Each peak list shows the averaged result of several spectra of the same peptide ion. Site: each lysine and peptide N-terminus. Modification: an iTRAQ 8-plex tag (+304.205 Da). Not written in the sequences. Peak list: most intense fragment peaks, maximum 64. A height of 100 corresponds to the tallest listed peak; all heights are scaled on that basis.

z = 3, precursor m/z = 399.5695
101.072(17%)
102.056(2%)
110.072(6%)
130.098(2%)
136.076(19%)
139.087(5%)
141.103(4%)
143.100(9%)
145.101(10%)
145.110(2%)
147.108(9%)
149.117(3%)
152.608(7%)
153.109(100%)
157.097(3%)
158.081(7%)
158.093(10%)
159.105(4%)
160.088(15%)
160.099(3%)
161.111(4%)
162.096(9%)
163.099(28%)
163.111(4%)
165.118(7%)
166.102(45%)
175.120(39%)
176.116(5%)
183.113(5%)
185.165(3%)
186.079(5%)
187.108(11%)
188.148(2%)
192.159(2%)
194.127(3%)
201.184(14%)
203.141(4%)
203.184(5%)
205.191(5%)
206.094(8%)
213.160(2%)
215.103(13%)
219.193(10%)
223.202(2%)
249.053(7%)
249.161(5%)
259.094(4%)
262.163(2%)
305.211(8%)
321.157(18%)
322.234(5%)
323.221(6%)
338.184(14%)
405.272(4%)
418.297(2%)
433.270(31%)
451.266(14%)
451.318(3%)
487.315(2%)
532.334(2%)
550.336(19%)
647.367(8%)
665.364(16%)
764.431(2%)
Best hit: QVDVLYR 99%
PTMs: only the fixed ones | Explained intensity: 34% | Cleavages seen: 6 of 6 | From protein: Maltodextrin phosphorylase (malP, P00490) | Residues the ladder does not order: none
Peak identities:
y1 175.120
b1 433.270
y4 550.336
immonium Y 136.076
y2-NH3 321.157
immonium Q 101.072
y5 665.364
y3 451.266
y2 338.184
y1-NH3 158.093
b3 647.367
whole tag 305.211
a1 405.272
y6 764.431
b2 532.334

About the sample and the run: Taxonomy: Escherichia coli. Ion dissociation was performed by HCD.